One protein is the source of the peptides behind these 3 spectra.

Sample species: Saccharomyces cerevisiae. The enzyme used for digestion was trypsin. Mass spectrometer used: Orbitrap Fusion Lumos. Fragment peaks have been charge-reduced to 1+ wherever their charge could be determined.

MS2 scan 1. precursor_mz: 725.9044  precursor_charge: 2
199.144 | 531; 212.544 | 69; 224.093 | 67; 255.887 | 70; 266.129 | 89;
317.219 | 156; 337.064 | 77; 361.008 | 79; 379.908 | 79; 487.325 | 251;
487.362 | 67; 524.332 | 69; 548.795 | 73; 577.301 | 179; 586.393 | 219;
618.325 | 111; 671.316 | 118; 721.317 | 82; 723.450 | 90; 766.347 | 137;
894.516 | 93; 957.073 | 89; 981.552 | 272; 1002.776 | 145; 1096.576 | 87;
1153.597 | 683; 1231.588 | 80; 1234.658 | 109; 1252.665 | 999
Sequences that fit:
* VVVGDSNGHVGLGIK [99%]
Annotated peaks:
199.144 | 531 (b2); 212.544 | 69 (unassigned); 224.093 | 67 (unassigned); 255.887 | 70 (unassigned); 266.129 | 89 (unassigned);
317.219 | 156 (y3); 337.064 | 77 (unassigned); 361.008 | 79 (unassigned); 379.908 | 79 (unassigned); 487.325 | 251 (y5);
487.362 | 67 (unassigned); 524.332 | 69 (unassigned); 548.795 | 73 (y11²⁺); 577.301 | 179 (y12²⁺); 586.393 | 219 (y6);
618.325 | 111 (y13-NH3²⁺); 671.316 | 118 (unassigned); 721.317 | 82 (unassigned); 723.450 | 90 (y7); 766.347 | 137 (unassigned);
894.516 | 93 (y9); 957.073 | 89 (unassigned); 981.552 | 272 (y10); 1002.776 | 145 (unassigned); 1096.576 | 87 (y11);
1153.597 | 683 (y12); 1231.588 | 80 (unassigned); 1234.658 | 109 (y13-H2O); 1252.665 | 999 (y13)

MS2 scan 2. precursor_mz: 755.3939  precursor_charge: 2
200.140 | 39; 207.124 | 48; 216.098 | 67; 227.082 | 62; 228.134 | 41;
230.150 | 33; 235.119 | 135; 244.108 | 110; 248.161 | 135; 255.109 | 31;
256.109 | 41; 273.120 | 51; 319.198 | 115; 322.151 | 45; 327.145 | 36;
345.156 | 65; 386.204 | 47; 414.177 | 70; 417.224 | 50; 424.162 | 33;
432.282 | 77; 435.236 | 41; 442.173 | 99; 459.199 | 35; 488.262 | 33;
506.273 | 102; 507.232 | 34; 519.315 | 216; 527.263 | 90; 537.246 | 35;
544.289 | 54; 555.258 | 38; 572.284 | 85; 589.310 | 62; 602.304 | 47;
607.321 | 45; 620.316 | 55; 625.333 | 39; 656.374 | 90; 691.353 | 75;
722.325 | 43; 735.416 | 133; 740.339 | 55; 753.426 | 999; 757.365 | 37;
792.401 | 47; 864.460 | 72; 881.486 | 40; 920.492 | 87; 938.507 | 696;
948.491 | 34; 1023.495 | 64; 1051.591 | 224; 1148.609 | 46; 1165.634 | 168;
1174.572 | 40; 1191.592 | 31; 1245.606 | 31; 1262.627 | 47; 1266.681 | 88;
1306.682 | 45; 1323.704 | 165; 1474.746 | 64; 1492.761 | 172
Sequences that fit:
* WGTNLGQPHSLATK [99%]
Annotated peaks:
200.140 | 39 (int NL-CO); 207.124 | 48 (int PH-CO); 216.098 | 67 (int TN); 227.082 | 62 (unassigned); 228.134 | 41 (int NL);
230.150 | 33 (y2-H2O); 235.119 | 135 (int PH); 244.108 | 110 (b2); 248.161 | 135 (y2); 255.109 | 31 (int GTN-H2O);
256.109 | 41 (unassigned); 273.120 | 51 (int GTN); 319.198 | 115 (y3); 322.151 | 45 (int PHS); 327.145 | 36 (b3-H2O);
345.156 | 65 (b3); 386.204 | 47 (int GTNL); 414.177 | 70 (unassigned); 417.224 | 50 (unassigned); 424.162 | 33 (unassigned);
432.282 | 77 (y4); 435.236 | 41 (int PHSL); 442.173 | 99 (b4-NH3); 459.199 | 35 (b4); 488.262 | 33 (unassigned);
506.273 | 102 (int PHSLA); 507.232 | 34 (unassigned); 519.315 | 216 (y5); 527.263 | 90 (unassigned); 537.246 | 35 (unassigned);
544.289 | 54 (a5); 555.258 | 38 (b5-NH3); 572.284 | 85 (b5); 589.310 | 62 (unassigned); 602.304 | 47 (unassigned);
607.321 | 45 (int PHSLAT); 620.316 | 55 (unassigned); 625.333 | 39 (y12-NH3²⁺); 656.374 | 90 (y6); 691.353 | 75 (unassigned);
722.325 | 43 (unassigned); 735.416 | 133 (y7-H2O); 740.339 | 55 (b7-NH3); 753.426 | 999 (y7); 757.365 | 37 (b7);
792.401 | 47 (unassigned); 864.460 | 72 (y8-NH3); 881.486 | 40 (y8); 920.492 | 87 (y9-H2O); 938.507 | 696 (y9);
948.491 | 34 (unassigned); 1023.495 | 64 (unassigned); 1051.591 | 224 (y10); 1148.609 | 46 (y11-NH3); 1165.634 | 168 (y11);
1174.572 | 40 (b11-NH3); 1191.592 | 31 (b11); 1245.606 | 31 (b12-NH3); 1262.627 | 47 (b12); 1266.681 | 88 (y12);
1306.682 | 45 (y13-NH3); 1323.704 | 165 (y13); 1474.746 | 64 (unassigned); 1492.761 | 172 (unassigned)

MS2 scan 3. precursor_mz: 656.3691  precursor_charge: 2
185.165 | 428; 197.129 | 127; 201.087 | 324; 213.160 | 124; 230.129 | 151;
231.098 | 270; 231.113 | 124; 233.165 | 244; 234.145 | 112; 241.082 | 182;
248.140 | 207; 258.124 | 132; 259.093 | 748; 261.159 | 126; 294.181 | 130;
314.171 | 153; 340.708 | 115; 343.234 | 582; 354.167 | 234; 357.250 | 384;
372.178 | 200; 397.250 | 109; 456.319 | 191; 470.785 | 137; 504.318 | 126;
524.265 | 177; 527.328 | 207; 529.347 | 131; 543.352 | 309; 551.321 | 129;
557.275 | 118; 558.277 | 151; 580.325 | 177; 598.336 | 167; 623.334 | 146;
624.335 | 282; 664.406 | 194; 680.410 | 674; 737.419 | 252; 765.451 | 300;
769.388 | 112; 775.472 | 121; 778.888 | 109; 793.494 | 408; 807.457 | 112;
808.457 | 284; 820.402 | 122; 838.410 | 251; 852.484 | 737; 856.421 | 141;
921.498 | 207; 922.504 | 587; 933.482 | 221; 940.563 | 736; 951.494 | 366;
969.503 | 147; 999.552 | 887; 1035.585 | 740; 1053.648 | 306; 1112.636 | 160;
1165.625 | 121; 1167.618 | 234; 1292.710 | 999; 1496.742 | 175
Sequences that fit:
* EEIFLHSLPVK [99%]
Annotated peaks:
185.165 | 428 (unassigned); 197.129 | 127 (unassigned); 201.087 | 324 (unassigned); 213.160 | 124 (unassigned); 230.129 | 151 (unassigned);
231.098 | 270 (a2); 231.113 | 124 (unassigned); 233.165 | 244 (unassigned); 234.145 | 112 (unassigned); 241.082 | 182 (b2-H2O);
248.140 | 207 (unassigned); 258.124 | 132 (unassigned); 259.093 | 748 (b2); 261.159 | 126 (unassigned); 294.181 | 130 (unassigned);
314.171 | 153 (unassigned); 340.708 | 115 (y6²⁺); 343.234 | 582 (y3); 354.167 | 234 (b3-H2O); 357.250 | 384 (unassigned);
372.178 | 200 (b3); 397.250 | 109 (y7²⁺); 456.319 | 191 (y4); 470.785 | 137 (y8²⁺); 504.318 | 126 (unassigned);
524.265 | 177 (unassigned); 527.328 | 207 (y9²⁺); 529.347 | 131 (unassigned); 543.352 | 309 (y5); 551.321 | 129 (unassigned);
557.275 | 118 (unassigned); 558.277 | 151 (unassigned); 580.325 | 177 (unassigned); 598.336 | 167 (unassigned); 623.334 | 146 (unassigned);
624.335 | 282 (unassigned); 664.406 | 194 (unassigned); 680.410 | 674 (y6); 737.419 | 252 (unassigned); 765.451 | 300 (unassigned);
769.388 | 112 (b6); 775.472 | 121 (unassigned); 778.888 | 109 (unassigned); 793.494 | 408 (y7); 807.457 | 112 (unassigned);
808.457 | 284 (unassigned); 820.402 | 122 (unassigned); 838.410 | 251 (b7-H2O); 852.484 | 737 (unassigned); 856.421 | 141 (b7);
921.498 | 207 (unassigned); 922.504 | 587 (unassigned); 933.482 | 221 (unassigned); 940.563 | 736 (y8); 951.494 | 366 (b8-H2O);
969.503 | 147 (b8); 999.552 | 887 (unassigned); 1035.585 | 740 (unassigned); 1053.648 | 306 (y9); 1112.636 | 160 (unassigned);
1165.625 | 121 (b10); 1167.618 | 234 (unassigned); 1292.710 | 999 (unassigned); 1496.742 | 175 (unassigned)

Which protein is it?
Small ribosomal subunit protein uS5 (RPS2, P25443).

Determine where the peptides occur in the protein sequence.
EEIFLHSLPVK (54-64), VVVGDSNGHVGLGIK (102-116), WGTNLGQPHSLATK (144-157).

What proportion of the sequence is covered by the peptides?
The covered part amounts to 40 of 254 residues (16%).